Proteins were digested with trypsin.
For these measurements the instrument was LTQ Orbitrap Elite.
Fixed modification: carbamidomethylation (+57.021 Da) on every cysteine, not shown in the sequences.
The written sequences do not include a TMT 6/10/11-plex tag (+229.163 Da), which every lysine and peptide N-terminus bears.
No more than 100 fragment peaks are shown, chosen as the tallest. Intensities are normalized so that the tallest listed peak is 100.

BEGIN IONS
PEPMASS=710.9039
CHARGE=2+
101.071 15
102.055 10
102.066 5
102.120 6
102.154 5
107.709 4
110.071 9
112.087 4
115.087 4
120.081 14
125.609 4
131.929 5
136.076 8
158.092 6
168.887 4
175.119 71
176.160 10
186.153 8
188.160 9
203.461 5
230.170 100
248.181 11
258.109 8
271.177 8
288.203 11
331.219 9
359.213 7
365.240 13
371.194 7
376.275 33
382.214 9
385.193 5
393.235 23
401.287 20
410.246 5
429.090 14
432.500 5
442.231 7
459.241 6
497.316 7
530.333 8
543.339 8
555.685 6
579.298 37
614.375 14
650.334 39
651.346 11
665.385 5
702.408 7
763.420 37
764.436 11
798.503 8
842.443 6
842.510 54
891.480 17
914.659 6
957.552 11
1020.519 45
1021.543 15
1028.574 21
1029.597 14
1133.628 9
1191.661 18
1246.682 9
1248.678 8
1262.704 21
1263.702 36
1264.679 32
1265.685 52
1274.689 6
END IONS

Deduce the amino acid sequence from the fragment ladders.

The precursor sits at m/z 710.9039 with charge 2+, so the neutral mass is 1419.793 Da.

Reading the y ions from the C-terminus, with water plus a proton (19.018) as the start:
y1 175.119: +156.101 = R
y2 288.203: +113.084 = L/I
y3 401.287: +113.084 = L/I
y4 530.333: +129.046 = E
y 842.510: +312.177 = a stretch of undetermined residues
y 1028.574: +186.064 = perhaps W, or A + D, or E + G (order unknown)
From the last y ion to the whole peptide (MH+): 392.23 = Y with the terminal +229.16

b series (read from the N-terminus; start 1.007, a proton):
b1 393.235: +392.228 = Y with the terminal +229.16
b 579.298: +186.063 = perhaps W, or A + D, or E + G (order unknown)
b 650.334: +71.036 = A
b 763.420: +113.086 = L/I
b 891.480: +128.060 = Q
b 1020.519: +129.039 = E
b 1246.682: +226.163 = a gap consistent with L/I + L/I
Step from the final b ion to the whole peptide (MH+ - H2O): 156.11 = R

Together the steps give Y[186.063]ALQELLR, with each open stretch written as its mass. I and L are not distinguished.

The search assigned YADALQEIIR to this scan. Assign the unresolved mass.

- AD: calculated 186.064, observed 186.063
Calculated mass 1419.792 Da; observed 1419.793 Da.

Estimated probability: 0.99
Matched peaks:
- y1, 175.119
- y2, 288.203
- y3, 401.287
- y4, 530.333
- y7, 842.510
- y9, 1028.574
- b1, 393.235
- b3, 579.298
- b4, 650.334
- b5, 763.420
- b6, 891.480
- b7, 1020.519
- b9, 1246.682
- y1-NH3, 158.092
- y2-NH3, 271.177
- a1, 365.240
- internal QE, 258.109
- internal LQE, 371.194
- internal ALQE, 442.231
- immonium Q, 101.071
- immonium E, 102.055
- immonium R-NH3, 112.087
- immonium Y, 136.076
- whole tag, 230.170